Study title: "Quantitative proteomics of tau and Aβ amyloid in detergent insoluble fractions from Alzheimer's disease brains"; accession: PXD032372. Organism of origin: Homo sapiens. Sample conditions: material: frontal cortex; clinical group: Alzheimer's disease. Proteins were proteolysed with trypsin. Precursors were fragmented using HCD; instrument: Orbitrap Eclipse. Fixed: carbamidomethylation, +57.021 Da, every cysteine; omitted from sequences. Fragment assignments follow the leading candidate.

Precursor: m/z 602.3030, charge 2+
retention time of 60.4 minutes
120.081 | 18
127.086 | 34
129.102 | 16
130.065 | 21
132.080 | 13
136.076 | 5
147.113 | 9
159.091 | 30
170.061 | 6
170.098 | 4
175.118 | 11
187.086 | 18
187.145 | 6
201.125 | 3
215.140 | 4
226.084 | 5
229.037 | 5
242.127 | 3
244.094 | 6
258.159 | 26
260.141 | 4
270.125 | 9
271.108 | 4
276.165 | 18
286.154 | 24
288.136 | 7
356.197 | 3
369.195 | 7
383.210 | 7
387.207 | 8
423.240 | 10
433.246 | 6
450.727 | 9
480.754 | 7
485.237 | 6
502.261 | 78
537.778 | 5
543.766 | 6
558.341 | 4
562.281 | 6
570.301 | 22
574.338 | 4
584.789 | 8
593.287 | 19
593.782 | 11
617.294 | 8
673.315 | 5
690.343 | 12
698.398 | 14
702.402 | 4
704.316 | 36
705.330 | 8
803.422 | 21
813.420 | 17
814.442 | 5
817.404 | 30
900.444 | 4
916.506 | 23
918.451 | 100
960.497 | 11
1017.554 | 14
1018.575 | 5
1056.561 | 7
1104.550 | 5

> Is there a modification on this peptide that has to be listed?
The answer is no.

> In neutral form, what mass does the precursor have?
1202.591 Da = 2 × (m/z − 1.00728).

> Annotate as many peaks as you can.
{"y1": 175.118, "y2": 276.165, "y4": 502.261, "y5": 617.294, "y6": 704.316, "y7": 817.404, "y8": 918.451, "y9": 1104.550, "b2": 286.154, "b3": 387.207, "y4-NH3": 485.237, "y8-H2O": 900.444, "y8-H2O^2": 450.727, "y9-H2O^2": 543.766, "b3-H2O": 369.195, "a2": 258.159, "precursor-H2O^2": 593.287, "precursor-NH3^2": 593.782, "int. TL-CO": 187.145, "int. TL": 215.140, "int. WT-CO": 260.141, "int. WT-H2O": 270.125, "int. WT": 288.136, "immonium W": 159.091}

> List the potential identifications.
1) VWTLSDPETR (prob. 99%)

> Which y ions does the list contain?
y1, y2, y4, y5, y6, y7, y8 and y9.